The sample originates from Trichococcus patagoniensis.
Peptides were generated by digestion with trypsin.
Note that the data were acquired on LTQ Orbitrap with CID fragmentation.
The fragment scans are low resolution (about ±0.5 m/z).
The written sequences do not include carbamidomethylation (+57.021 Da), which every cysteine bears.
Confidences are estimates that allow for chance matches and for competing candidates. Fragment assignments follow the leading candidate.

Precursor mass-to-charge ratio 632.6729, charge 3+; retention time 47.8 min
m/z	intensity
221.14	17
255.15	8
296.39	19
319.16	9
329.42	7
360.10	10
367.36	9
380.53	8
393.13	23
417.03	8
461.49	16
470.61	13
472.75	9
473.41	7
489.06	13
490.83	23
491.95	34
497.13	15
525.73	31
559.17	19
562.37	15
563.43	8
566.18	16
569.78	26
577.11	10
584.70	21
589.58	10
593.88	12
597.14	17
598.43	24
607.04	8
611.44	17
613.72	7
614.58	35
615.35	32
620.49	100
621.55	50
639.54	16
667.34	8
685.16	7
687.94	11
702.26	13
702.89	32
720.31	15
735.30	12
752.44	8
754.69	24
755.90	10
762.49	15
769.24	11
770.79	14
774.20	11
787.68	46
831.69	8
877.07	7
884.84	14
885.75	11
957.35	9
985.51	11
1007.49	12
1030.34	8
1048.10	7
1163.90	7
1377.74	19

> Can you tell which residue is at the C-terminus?
Arginine, symbol R.

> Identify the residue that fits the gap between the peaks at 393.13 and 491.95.
The gap is 98.82, which matches valine (V), residue mass 99.07.

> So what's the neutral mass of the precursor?
1894.997 Da, found by subtracting 1.00728 from the m/z and multiplying the difference by 3.

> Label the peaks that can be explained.
367.36 = y7²⁺, 393.13 = y3, 491.95 = y4, 562.37 = b5, 611.44 = y11²⁺, 620.49 = y6, 621.55 = y6 iso1, 667.34 = b12²⁺, 702.89 = b13²⁺, 752.44 = b14²⁺, 787.68 = b15²⁺

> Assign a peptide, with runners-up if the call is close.
LTSIM[Oxidation]LPLYDIGAVAM[Oxidation]R
How sure: almost certain

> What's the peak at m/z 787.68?
Peak m/z 787.68 -> b15²⁺: the first 15 residues (LTSIMLPLYDIGAVA), charge 2+.

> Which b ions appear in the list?
b5, b12, b13, b14 and b15.

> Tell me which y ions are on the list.
y3, y4, y6, y7 and y11.

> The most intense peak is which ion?
The ion at m/z 620.49 is y6, corresponding to the last 6 residues (GAVAMR), charge 1+.